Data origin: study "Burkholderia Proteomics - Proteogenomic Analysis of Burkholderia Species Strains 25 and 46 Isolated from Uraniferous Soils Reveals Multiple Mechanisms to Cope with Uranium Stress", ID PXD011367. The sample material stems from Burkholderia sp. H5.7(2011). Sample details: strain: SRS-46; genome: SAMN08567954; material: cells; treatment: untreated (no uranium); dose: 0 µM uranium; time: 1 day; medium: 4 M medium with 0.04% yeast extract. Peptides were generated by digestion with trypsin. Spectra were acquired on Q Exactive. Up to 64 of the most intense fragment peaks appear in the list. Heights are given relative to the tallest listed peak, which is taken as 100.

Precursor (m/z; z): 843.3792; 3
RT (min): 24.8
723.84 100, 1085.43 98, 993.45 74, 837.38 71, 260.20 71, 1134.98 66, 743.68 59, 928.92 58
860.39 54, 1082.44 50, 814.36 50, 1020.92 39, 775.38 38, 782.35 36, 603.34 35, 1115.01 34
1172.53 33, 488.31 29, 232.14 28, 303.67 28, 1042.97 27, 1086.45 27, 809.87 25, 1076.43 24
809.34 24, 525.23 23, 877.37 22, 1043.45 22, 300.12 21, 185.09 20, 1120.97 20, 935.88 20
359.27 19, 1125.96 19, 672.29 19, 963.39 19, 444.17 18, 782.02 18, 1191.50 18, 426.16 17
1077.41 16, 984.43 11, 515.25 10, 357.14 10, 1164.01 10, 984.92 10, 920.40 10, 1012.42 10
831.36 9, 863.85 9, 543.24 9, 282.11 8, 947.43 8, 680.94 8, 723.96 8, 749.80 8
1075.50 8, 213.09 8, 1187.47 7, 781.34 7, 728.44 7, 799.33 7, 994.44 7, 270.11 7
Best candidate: SPDGSVEHTGDNRTGAGDGDDEVIK
Match confidence: confident, 98%
Not ruled out: none in contention
Mods: none; Formula: C100H158N32O45; Theoretical neutral mass: 2527.1059 Da; Precursor mass error: +3.9 ppm; Cleavages seen: 18 of 24; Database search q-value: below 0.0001
Assigned peaks:
723.84 100 y14++, 1085.43 98 b22++, 993.45 74 y19++, 837.38 71 p-H2O+++, 260.20 71 y2, 1134.98 66 b23++, 743.68 59 y22+++, 928.92 58 y18++
860.39 54 y17++, 1082.44 50 b11, 814.36 50 y24+++, 1020.92 39 b21++, 775.38 38 y7, 782.35 36 b16-H2O++, 603.34 35 y5, 1115.01 34 y22++
1172.53 33 y23++, 488.31 29 y4, 232.14 28 n/a, 303.67 28 n/a, 1042.97 27 y20++, 1086.45 27 n/a, 809.87 25 y16++, 1076.43 24 b22-H2O++
809.34 24 b8, 525.23 23 b6-H2O, 877.37 22 b18++, 1043.45 22 n/a, 300.12 21 b3, 185.09 20 b2, 1120.97 20 n/a, 935.88 20 n/a
359.27 19 y3, 1125.96 19 b23-H2O++, 672.29 19 b7, 963.39 19 b20++, 444.17 18 b5, 782.02 18 y23+++, 1191.50 18 b24++, 426.16 17 b5-H2O
1077.41 16 n/a, 984.43 11 y19-H2O++, 515.25 10 a6, 357.14 10 b4, 1164.01 10 y23-NH3++, 984.92 10 y19-NH3++, 920.40 10 y18-NH3++, 1012.42 10 n/a
831.36 9 n/a, 863.85 9 n/a, 543.24 9 b6, 282.11 8 b3-H2O, 947.43 8 y9, 680.94 8 n/a, 723.96 8 n/a, 749.80 8 n/a
1075.50 8 y11, 213.09 8 PD internal, 1187.47 7 n/a, 781.34 7 n/a, 728.44 7 n/a, 799.33 7 n/a, 994.44 7 n/a, 270.11 7 PDG internal